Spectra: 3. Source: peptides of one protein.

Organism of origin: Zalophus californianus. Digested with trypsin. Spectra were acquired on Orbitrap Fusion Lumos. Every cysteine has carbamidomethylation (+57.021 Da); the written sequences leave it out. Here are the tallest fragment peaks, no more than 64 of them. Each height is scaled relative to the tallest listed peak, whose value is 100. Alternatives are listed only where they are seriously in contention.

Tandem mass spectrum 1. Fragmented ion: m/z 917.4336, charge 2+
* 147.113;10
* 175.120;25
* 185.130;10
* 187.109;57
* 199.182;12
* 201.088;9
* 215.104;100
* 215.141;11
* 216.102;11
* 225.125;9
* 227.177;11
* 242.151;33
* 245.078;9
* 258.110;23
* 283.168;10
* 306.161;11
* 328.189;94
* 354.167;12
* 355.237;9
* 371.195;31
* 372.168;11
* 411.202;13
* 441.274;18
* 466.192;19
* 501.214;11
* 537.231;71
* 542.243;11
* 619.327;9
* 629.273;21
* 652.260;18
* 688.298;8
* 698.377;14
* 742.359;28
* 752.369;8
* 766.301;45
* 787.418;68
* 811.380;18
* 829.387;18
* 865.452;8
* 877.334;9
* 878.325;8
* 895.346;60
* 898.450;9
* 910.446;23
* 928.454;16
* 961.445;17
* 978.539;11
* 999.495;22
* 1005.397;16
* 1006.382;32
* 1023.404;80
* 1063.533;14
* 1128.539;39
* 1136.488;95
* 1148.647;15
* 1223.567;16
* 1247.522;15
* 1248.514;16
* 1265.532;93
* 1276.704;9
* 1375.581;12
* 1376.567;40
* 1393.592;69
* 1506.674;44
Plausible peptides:
#1 DVILQELQENDACMR | very high, 99%
Ion assignments: 175.120 y1 | 187.109 a2 | 199.182 int IL-CO | 215.104 b2 | 227.177 int IL | 242.151 int LQ | 258.110 int QE | 306.161 y2 | 328.189 b3 | 355.237 int ILQ | 371.195 int LQE | 441.274 b4 | 466.192 y3 | 537.231 y4 | 652.260 y5 | 688.298 y11-H2O²⁺ | 698.377 b6 | 766.301 y6 | 877.334 y7-H2O | 878.325 y7-NH3 | 895.346 y7 | 1005.397 y8-H2O | 1006.382 y8-NH3 | 1023.404 y8 | 1136.488 y9 | 1247.522 y10-H2O | 1248.514 y10-NH3 | 1265.532 y10 | 1375.581 y11-H2O | 1376.567 y11-NH3 | 1393.592 y11 | 1506.674 y12
Looks chimeric with: AYHEQLSVAEITNACFEPANQMVK (3+, m/z 917.44): 147.113 y1 | 372.168 b3 | 501.214 b4 | 619.327 y5 | 629.273 b5 | 742.359 b6 | 787.418 y7 | 829.387 b7 | 928.454 b8 | 999.495 b9 | 1063.533 y9 | 1128.539 b10 | 1223.567 y10

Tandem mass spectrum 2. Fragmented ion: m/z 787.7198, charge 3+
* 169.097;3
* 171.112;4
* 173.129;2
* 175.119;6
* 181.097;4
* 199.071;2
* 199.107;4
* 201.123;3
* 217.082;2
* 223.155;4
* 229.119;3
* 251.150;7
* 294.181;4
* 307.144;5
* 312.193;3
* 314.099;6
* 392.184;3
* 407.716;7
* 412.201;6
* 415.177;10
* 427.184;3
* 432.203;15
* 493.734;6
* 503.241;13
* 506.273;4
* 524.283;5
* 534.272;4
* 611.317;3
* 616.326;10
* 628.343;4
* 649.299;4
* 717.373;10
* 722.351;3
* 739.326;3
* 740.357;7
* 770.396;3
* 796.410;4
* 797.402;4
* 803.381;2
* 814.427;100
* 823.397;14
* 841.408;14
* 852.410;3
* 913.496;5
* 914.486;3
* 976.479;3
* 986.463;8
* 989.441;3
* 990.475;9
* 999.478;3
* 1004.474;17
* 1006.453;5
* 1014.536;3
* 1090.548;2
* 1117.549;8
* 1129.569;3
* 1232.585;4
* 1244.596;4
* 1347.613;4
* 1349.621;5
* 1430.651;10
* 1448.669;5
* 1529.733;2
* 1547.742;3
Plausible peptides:
#1 HLSSVSETYLDDTVPTLAPCR | very high, 99%
Ion assignments: 169.097 int AP | 171.112 int PT-CO | 173.129 int LS-CO | 175.119 y1 | 181.097 int PT-H2O | 199.071 int SE-H2O | 199.107 int PT | 201.123 int LS | 217.082 int SE | 223.155 a2 | 229.119 int LD | 251.150 b2 | 294.181 int PTL-H2O | 312.193 int PTL | 392.184 int YLD | 407.716 y7²⁺ | 412.201 b8-H2O²⁺ | 415.177 y3-NH3 | 432.203 y3 | 493.734 b9-H2O²⁺ | 503.241 y4 | 506.273 b5-H2O | 524.283 b5 | 611.317 b6 | 616.326 y5 | 717.373 y6 | 722.351 b7-H2O | 740.357 b7 | 796.410 y7-H2O | 797.402 y7-NH3 | 814.427 y7 | 823.397 b8-H2O | 841.408 b8 | 913.496 y8 | 976.479 a9 | 986.463 b9-H2O | 1004.474 b9 | 1014.536 y9 | 1117.549 b10 | 1129.569 y10 | 1232.585 b11 | 1244.596 y11 | 1347.613 b12 | 1430.651 b13-H2O | 1448.669 b13 | 1547.742 b14
Looks chimeric with: IPHFPMEFTEEDNQDGAVCK (3+, m/z 788.68): 307.144 y2 | 534.272 y5 | 649.299 y6 | 852.410 b7 | 999.478 b8

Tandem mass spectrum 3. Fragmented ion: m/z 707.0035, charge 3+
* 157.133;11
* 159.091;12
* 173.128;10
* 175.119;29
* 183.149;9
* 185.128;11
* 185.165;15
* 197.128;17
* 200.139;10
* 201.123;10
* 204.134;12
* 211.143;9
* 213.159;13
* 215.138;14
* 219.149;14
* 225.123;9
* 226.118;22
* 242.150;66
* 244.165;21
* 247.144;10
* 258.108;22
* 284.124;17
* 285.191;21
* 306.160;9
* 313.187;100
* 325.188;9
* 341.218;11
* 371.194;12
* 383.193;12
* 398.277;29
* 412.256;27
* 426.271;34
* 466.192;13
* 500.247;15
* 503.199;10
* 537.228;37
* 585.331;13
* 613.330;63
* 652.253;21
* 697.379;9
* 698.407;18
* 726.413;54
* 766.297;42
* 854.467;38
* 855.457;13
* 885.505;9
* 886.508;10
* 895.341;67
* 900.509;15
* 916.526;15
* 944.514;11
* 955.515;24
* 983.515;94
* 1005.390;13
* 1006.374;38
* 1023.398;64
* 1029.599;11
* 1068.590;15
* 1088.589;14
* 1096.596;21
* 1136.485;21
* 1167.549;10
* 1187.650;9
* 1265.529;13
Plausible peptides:
#1 ERDVILQELQENDACMR | very high, 99%
Ion assignments: 175.119 y1 | 185.165 int VI-CO | 213.159 int VI | 242.150 int LQ | 258.108 int QE | 306.160 y2 | 371.194 int LQE | 466.192 y3 | 500.247 b4 | 503.199 y8-H2O²⁺ | 537.228 y4 | 613.330 b5 | 652.253 y5 | 726.413 b6 | 766.297 y6 | 854.467 b7 | 895.341 y7 | 955.515 a8 | 983.515 b8 | 1005.390 y8-H2O | 1006.374 y8-NH3 | 1023.398 y8 | 1096.596 b9 | 1136.485 y9 | 1265.529 y10

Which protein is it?
Cytochrome b-c1 complex subunit 1, mitochondrial (LOC113917309, A0A6J2CDW2).

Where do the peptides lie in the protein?
ERDVILQELQENDACMR (165-181), DVILQELQENDACMR (167-181), HLSSVSETYLDDTVPTLAPCR (250-270).

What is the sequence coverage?
They cover 8% of the protein, 38 of its 481 residues.